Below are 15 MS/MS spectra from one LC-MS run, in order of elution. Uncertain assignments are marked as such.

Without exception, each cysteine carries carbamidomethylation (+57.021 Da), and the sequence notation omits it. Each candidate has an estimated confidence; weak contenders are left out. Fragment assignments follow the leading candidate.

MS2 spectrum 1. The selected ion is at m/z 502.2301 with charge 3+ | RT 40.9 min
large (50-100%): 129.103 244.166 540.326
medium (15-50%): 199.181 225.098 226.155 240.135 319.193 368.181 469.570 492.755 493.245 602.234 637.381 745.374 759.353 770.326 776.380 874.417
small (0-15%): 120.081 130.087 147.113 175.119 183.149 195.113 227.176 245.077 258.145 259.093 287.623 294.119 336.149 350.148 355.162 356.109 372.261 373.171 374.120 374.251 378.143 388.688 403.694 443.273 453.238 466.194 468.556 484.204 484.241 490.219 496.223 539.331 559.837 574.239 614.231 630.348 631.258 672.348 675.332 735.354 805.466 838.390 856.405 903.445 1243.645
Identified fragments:
  175.119 y1 +R
  374.251 y3 +KA
  735.354 y6 +PPS[+79.9663]
  368.181 y6²⁺
  903.445 y8 +PA
  225.098 b2 +SH
  245.077 b4²⁺ +S[+79.9663]P
  602.234 b5 +L
  350.148 b6²⁺ +P
  770.326 b7 +A
  443.273 y4-H3PO4
  540.326 y5-H3PO4
  637.381 y6-H3PO4
  319.193 y6-H3PO4²⁺
  805.466 y8-H3PO4
  294.119 b3-H3PO4
  672.348 b7-H3PO4
  574.239 a5
  469.570 precursor-H3PO4³⁺
  496.223 precursor-H2O³⁺
  378.143 int(S[+79.9663]PL)
Ranking:
#1 SHS[+79.9663]PLPAPPS[+79.9663]KAR	very high, 98%
Monoisotopic mass: 1503.6636 Da | Matched intensity: 36%

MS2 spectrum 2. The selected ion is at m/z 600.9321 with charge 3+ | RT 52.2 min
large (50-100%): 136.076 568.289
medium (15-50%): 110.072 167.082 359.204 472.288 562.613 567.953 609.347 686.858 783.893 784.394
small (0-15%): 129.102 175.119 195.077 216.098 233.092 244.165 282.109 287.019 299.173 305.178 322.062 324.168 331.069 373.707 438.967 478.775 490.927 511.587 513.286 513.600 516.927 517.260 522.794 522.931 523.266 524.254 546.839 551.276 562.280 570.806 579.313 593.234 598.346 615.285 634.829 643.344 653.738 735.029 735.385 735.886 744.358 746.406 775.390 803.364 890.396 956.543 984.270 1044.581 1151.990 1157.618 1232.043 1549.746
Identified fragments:
  175.119 y1 +R
  615.285 y5
  803.364 y7 +TS
  890.396 y8 +S
  216.098 b2 +SQ
  517.260 b5 +SLT
  744.358 y14-H3PO4²⁺
  110.072 imm. H
Ranking:
#1 SQSLTNS[+79.9663]LSTSDTSHR	low, 50%
#2 SQS[+79.9663]LTNSLSTSDTSHR	very low, 30%
#3 SQSLT[+79.9663]NSLSTSDTSHR	very low, 10%
Same sequence; the site is what is uncertain.

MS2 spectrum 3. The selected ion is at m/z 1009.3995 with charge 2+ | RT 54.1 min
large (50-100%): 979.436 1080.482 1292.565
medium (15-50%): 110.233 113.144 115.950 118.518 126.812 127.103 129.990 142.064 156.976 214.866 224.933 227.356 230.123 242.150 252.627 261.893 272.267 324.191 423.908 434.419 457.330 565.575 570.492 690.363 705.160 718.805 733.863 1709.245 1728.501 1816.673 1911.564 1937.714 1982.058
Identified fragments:
  979.436 y9
  1080.482 y10 +T
  1292.565 y12 +PD
  242.150 b2 +LQ
Ranking:
#1 LQDS[+79.9663]SDPDTGSEEEVSSR	very low, 35%
#2 LQDSS[+79.9663]DPDTGSEEEVSSR	very low, 25%
Same sequence; the site is what is uncertain.

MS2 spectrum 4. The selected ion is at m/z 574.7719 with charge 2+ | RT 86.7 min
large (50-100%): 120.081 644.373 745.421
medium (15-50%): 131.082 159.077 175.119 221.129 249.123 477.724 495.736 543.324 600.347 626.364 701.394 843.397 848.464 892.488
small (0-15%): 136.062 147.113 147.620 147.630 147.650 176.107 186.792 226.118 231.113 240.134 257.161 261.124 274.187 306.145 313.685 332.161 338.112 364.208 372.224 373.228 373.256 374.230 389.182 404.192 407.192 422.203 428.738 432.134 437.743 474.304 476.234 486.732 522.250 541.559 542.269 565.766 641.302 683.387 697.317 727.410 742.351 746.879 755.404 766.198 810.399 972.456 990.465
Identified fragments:
  175.119 y1 +R
  274.187 y2 +V
  373.256 y3 +V
  474.304 y4 +T
  641.302 y5 +S[+79.9663]
  742.351 y6 +T
  843.397 y7 +T
  422.203 y7²⁺
  990.465 y8 +F
  495.736 y8²⁺
  159.077 b2 +SA
  306.145 b3 +F
  407.192 b4 +T
  257.161 y2-NH3
  543.324 y5-H3PO4
  644.373 y6-H3PO4
  745.421 y7-H3PO4
  892.488 y8-H3PO4
  972.456 y8-H2O
  486.732 y8-H2O²⁺
  522.250 y9-H2O²⁺
  389.182 b4-H2O
  131.082 a2
  565.766 precursor-H2O²⁺
  221.129 int(FT-CO)
  231.113 int(FT-H2O)
  249.123 int(FT)
  120.081 imm. F
Ranking:
#1 SAFTTS[+79.9663]TVVR	very high, 98%
Monoisotopic mass: 1147.5275 Da | Matched intensity: 67%

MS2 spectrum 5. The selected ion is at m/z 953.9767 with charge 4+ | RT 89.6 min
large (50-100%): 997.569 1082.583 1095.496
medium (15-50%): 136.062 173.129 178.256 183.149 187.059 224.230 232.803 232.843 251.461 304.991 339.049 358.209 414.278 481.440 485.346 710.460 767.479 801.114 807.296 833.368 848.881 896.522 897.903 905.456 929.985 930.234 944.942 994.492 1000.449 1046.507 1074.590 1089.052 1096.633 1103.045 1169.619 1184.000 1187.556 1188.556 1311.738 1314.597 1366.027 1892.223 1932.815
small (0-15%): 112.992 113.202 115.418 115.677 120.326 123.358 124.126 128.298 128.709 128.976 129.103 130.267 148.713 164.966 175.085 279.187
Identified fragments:
  485.346 y4
  710.460 y7 +PGA
  767.479 y8 +G
  896.522 y9 +E
  997.569 y10 +T
  1096.633 y11 +V
  1311.738 y13 +SQ
  1074.590 y22²⁺
  801.114 y24³⁺ +PR
  833.368 b16²⁺
  1095.496 b22²⁺
  1187.556 b24²⁺ +IA
  129.103 y1-H2O
  1314.597 b14-H3PO4
  1046.507 b22-H3PO4²⁺
  1103.045 b23-H3PO4²⁺
  173.129 a2
Ranking:
#1 SLDGAAAAESTDRS[+79.9663]PRPTSAPAIAQSQVTEGPGAPIKK	low, 45%
#2 S[+79.9663]LDGAAAAESTDRSPRPTSAPAIAQSQVTEGPGAPIKK	very low, 25%
#3 SLDGAAAAES[+79.9663]TDRSPRPTSAPAIAQSQVTEGPGAPIKK	very low, 10%
Same sequence; the site is what is uncertain.

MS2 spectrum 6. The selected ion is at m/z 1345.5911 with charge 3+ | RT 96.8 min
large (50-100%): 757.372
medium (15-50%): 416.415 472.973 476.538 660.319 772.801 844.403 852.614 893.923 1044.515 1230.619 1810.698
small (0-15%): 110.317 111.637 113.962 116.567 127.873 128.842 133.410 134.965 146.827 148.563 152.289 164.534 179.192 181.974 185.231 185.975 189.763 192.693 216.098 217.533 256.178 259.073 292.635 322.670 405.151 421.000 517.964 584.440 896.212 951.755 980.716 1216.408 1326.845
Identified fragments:
  660.319 y6
  757.372 y7 +P
  844.403 y8 +S
  1044.515 y10 +SI
  1230.619 y12 +SV
  893.923 y18²⁺
Ranking:
#1 AETVSQSQKS[+79.9663]PVSNYSECDAPGNSNSSVSISPPAESEK	very low, 25%
#2 AETVS[+79.9663]QSQKSPVSNYSECDAPGNSNSSVSISPPAESEK	very low, 10%
#3 AETVSQSQKSPVS[+79.9663]NYSECDAPGNSNSSVSISPPAESEK	very low, 5%
#4 AETVSQSQKSPVSNYS[+79.9663]ECDAPGNSNSSVSISPPAESEK	very low, 5%
Same sequence; the site is what is uncertain.

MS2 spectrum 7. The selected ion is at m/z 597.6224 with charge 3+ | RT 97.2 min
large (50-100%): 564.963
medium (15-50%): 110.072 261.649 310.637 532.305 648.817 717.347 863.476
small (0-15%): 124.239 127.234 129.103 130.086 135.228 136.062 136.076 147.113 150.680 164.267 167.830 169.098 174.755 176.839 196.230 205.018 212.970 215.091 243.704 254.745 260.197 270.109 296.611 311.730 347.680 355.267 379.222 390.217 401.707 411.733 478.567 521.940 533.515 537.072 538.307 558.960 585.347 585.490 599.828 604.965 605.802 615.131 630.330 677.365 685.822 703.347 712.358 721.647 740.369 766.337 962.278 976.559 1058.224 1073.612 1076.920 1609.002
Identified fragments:
  147.113 y1 +K
  260.197 y2 +L
  863.476 y7
  976.559 y8 +L
  1073.612 y9 +P
  766.337 b12²⁺
  129.103 y1-H2O
  130.086 y1-NH3
  310.637 b5-H3PO4²⁺
  648.817 b11-H3PO4²⁺
  717.347 b12-H3PO4²⁺
  564.963 precursor-H3PO4³⁺
  677.365 int(PLGFYV)
  110.072 imm. H
  136.076 imm. Y
Ranking:
#1 ARS[+79.9663]RS[+79.9663]PLGFYVHLK	high, 90%
Monoisotopic mass: 1789.8430 Da | Matched intensity: 43%

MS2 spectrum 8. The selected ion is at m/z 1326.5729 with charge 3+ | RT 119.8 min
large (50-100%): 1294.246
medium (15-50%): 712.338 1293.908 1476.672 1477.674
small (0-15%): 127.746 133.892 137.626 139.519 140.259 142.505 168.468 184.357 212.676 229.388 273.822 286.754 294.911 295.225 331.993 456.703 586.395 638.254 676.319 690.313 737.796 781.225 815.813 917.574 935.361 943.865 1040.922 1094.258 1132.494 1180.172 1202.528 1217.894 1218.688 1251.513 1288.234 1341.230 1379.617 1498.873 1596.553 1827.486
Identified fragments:
  712.338 y8
  1379.617 y15
  690.313 y15²⁺
  1476.672 y16 +P
  1251.513 b20²⁺
  943.865 b15-H3PO4²⁺
  1040.922 b17-H3PO4²⁺
  1202.528 b20-H3PO4²⁺
  1293.908 precursor-H3PO4³⁺
  1477.674 y16+i
Ranking:
#1 NDS[+79.9663]EEEERERDEEQEPPPLLPPPASGEEPGPGGGDR	low, 60%

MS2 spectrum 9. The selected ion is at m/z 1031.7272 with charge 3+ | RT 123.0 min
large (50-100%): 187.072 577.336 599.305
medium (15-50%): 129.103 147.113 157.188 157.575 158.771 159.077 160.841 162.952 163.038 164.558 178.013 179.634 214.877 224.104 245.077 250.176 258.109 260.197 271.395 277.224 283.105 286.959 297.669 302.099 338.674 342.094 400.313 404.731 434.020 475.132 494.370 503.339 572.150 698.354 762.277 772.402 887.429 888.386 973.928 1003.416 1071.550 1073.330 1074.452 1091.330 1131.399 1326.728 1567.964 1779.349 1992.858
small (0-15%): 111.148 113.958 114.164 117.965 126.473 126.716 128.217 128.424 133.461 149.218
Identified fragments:
  147.113 y1 +K
  260.197 y2 +L
  577.336 y5 +PGY
  888.386 y8 +GSS[+79.9663]
  1003.416 y9 +D
  1074.452 y10 +A
  187.072 b2 +GE
  258.109 b3 +A
  1091.330 b10
  129.103 y1-H2O
  1073.330 b10-H2O
  159.077 a2
  302.099 int(ADD)
  475.132 int(DDED)
Ranking:
#1 GEADDEDDDEDGQDNQGTLADGSS[+79.9663]PGYLK	moderate, 80%
#2 GEADDEDDDEDGQDNQGTLADGS[+79.9663]SPGYLK	very low, 10%
Same sequence; the site is what is uncertain.

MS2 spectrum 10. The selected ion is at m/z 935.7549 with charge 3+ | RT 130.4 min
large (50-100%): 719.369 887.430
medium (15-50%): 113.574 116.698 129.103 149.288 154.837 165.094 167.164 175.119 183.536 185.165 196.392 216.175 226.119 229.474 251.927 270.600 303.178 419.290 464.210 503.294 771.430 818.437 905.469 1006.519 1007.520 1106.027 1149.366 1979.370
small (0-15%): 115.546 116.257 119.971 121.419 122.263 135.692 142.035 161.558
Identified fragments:
  175.119 y1 +R
  303.178 y2 +Q
  503.294 y4 +SL
  719.369 y6 +SE
  818.437 y7 +V
  905.469 y8 +S
  1006.519 y9 +T
  185.165 a2
  1007.520 y9+i
Ranking:
#1 VLQKPS[+79.9663]VFGSDSDDDETSVSESLQR	low, 45%
#2 VLQKPSVFGS[+79.9663]DSDDDETSVSESLQR	very low, 20%
#3 VLQKPSVFGSDS[+79.9663]DDDETSVSESLQR	very low, 20%
Same sequence; the site is what is uncertain.

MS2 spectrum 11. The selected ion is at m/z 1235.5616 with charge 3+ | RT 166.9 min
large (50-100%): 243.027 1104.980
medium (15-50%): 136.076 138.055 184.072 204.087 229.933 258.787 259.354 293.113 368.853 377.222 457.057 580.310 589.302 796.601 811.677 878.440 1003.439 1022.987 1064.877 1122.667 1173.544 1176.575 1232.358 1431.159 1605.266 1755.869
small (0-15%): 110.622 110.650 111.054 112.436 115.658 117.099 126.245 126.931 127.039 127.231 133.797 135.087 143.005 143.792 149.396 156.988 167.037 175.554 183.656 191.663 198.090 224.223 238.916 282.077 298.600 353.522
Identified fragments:
  377.222 y3 +MVK
  589.302 y5 +PD
  1176.575 y10
  1755.869 y15
  878.440 y15²⁺
  1173.544 y21²⁺
  293.113 b2 +YE
  580.310 int(PPQEK)
  136.076 imm. Y
Ranking:
#1 YETASDAIEVIS[+79.9663]PASS[+79.9663]PAPPQEKPQAYQPDMVK	very low, 25%
#2 YETAS[+79.9663]DAIEVISPASS[+79.9663]PAPPQEKPQAYQPDMVK	very low, 15%
#3 YETASDAIEVIS[+79.9663]PAS[+79.9663]SPAPPQEKPQAYQPDMVK	very low, 5%
#4 YET[+79.9663]ASDAIEVISPASS[+79.9663]PAPPQEKPQAYQPDMVK	very low, 5%
Same sequence; the site is what is uncertain.

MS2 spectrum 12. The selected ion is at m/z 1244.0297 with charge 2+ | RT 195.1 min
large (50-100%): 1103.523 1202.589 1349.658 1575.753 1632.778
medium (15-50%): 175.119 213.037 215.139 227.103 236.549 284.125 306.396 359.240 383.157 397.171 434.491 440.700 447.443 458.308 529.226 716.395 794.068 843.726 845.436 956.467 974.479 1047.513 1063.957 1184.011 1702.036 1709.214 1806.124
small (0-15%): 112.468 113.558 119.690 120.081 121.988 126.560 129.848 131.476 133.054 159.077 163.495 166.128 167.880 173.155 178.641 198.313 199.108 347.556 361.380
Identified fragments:
  175.119 y1 +R
  359.240 y3 +AL
  458.308 y4 +V
  716.395 y6 +EE
  845.436 y7 +E
  974.479 y8 +E
  1103.523 y9 +E
  1202.589 y10 +V
  1349.658 y11 +F
  1575.753 y13 +PE
  1632.778 y14 +G
  956.467 y8-H2O
  397.171 b4-H2O
  215.139 a2
  199.108 int(PE-CO)
  227.103 int(PE)
  284.125 int(EGP)
  120.081 imm. F
Ranking:
#1 ELGDSS[+79.9663]GEGPEFVEEEEEVALR	low, 55%
#2 ELGDS[+79.9663]SGEGPEFVEEEEEVALR	low, 45%
Same sequence; the site is what is uncertain.

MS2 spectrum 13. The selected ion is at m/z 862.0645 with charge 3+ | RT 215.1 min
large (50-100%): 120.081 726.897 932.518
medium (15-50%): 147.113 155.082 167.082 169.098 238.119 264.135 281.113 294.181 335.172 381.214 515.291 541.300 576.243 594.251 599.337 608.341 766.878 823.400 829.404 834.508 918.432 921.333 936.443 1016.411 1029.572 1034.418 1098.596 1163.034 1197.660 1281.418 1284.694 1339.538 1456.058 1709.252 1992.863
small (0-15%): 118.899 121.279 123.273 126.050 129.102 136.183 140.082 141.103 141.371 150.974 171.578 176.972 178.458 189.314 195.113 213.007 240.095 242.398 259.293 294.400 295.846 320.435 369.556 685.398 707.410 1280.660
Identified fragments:
  147.113 y1 +K
  294.181 y2 +F
  381.214 y3 +S
  608.341 y6 +AGV
  707.410 y7 +V
  932.518 y9 +PQ
  1029.572 y10 +P
  515.291 y10²⁺
  155.082 b2 +GP
  921.333 b10
  1034.418 b11 +I
  129.102 y1-H2O
  1098.596 y11-H3PO4
  1197.660 y12-H3PO4
  599.337 y12-H3PO4²⁺
  1284.694 y13-H3PO4
  726.897 y15-H3PO4²⁺
  766.878 y15-H2O²⁺
  594.251 b7-H3PO4
  936.443 b11-H3PO4
  1016.411 b11-H2O
  829.404 precursor-H3PO4³⁺
  141.103 int(PA-CO)
  169.098 int(PA)
  195.113 int(PP)
  120.081 imm. F
Ranking:
#1 GPGSS[+79.9663]PETAGIPASVS[+79.9663]PPQVAGVSFK	moderate, 80%
#2 GPGS[+79.9663]SPETAGIPASVS[+79.9663]PPQVAGVSFK	very low, 15%
Same sequence; the site is what is uncertain.

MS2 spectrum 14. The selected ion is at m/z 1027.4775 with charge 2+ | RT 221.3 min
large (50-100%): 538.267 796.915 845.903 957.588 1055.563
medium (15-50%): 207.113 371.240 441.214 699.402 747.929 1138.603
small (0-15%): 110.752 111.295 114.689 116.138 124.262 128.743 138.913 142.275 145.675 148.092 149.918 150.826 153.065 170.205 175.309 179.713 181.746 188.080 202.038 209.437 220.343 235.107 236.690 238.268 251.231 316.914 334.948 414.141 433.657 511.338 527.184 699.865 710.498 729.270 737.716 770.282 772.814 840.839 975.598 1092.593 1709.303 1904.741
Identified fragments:
  371.240 y3 +PVR
  1055.563 y9
  845.903 y14²⁺
  235.107 b2 +SF
  957.588 y9-H3PO4
  1138.603 y10-H3PO4
  699.865 y12-H3PO4²⁺
  796.915 y14-H3PO4²⁺
  207.113 a2
Ranking:
#1 SFEPPPYT[+79.9663]PPPILS[+79.9663]PVR	high, 90%
Monoisotopic mass: 2052.9363 Da | Matched intensity: 41%

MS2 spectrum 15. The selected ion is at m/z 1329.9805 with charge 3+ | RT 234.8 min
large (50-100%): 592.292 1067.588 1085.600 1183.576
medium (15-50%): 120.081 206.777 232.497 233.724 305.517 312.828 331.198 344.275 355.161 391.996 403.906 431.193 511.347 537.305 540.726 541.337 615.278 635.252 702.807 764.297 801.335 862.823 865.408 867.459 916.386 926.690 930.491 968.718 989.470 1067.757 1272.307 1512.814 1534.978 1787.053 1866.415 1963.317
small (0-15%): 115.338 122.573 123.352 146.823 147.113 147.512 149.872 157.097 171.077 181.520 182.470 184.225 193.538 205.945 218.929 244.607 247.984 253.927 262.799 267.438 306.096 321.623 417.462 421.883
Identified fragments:
  147.113 y1 +K
  331.198 y3 +PS
  541.337 y5 +PL
  989.470 y9
  1183.576 y11 +PP
  592.292 y11²⁺
  431.193 b4
  615.278 b6 +PS
  157.097 y3-H2O²⁺
  1085.600 y11-H3PO4
  916.386 b9-H2O
  537.305 int(PPAVAT)
  635.252 int(PSSTMM)
  120.081 imm. F
Ranking:
#1 [-17.0265]-QAFTPSSTMMEVFLQEKPPAVATSTAAPPPPSS[+79.9663]PLPSK	low, 45%
#2 [-17.0265]-QAFTPSSTMMEVFLQEKPPAVATSTAAPPPPS[+79.9663]SPLPSK	very low, 10%
Same sequence; the site is what is uncertain.

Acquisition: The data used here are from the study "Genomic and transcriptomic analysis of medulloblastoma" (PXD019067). Species: Mus musculus. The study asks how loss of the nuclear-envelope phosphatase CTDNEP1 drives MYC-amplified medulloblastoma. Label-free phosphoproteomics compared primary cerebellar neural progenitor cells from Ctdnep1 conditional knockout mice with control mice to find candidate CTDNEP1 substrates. The sample: material: cerebellar neural progenitor cells (primary culture); extract: phosphopeptides. Protease for the digest: trypsin. The instrument used was LTQ Orbitrap Elite.